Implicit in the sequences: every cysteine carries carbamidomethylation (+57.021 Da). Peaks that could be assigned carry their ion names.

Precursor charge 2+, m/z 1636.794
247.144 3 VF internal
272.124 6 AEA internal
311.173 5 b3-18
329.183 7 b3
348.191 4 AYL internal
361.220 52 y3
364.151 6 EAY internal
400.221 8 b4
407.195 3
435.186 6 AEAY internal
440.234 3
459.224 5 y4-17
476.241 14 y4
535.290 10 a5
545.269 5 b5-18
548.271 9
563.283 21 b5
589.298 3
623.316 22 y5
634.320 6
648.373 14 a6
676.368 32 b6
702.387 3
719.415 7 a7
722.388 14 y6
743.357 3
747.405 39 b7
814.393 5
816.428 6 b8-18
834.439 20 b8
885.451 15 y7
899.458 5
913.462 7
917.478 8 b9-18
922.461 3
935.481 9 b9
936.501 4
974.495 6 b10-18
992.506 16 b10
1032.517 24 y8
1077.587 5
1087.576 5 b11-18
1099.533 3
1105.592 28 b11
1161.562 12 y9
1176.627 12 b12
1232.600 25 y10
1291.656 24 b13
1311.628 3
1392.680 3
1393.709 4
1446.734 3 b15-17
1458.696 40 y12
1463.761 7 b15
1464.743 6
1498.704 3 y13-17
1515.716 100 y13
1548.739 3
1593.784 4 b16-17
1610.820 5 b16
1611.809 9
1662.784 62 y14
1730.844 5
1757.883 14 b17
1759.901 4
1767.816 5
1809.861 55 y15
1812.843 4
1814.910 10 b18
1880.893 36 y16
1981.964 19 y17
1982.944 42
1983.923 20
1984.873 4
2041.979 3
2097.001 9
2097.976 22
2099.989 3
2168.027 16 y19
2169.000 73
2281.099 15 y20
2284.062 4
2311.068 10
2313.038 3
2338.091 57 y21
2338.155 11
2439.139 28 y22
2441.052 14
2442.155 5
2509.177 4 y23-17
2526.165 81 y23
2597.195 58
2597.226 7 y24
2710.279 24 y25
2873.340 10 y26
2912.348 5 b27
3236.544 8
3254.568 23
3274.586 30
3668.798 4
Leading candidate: KAEAYLASTGIADTAFFGPEAEFYVFDSVR, 99%
Modifications: none | Chemical formula: C152H218N34O47 | Theoretical neutral mass: 3271.5714 Da | Intensity explained: 71% | Bonds covered: 24 of 29 | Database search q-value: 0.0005 | Protein: Glutamine synthetase (glnA3, A0ABY3Z7X3)

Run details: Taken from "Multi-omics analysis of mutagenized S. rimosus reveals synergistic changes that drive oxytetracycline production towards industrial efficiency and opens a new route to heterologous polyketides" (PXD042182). Organism(s): Streptomyces rimosus subsp. rimosus. enzyme=trypsin. Spectra were acquired on Q Exactive HF. Processing: isotope clusters collapsed and converted to charge 1; other peaks left as measured.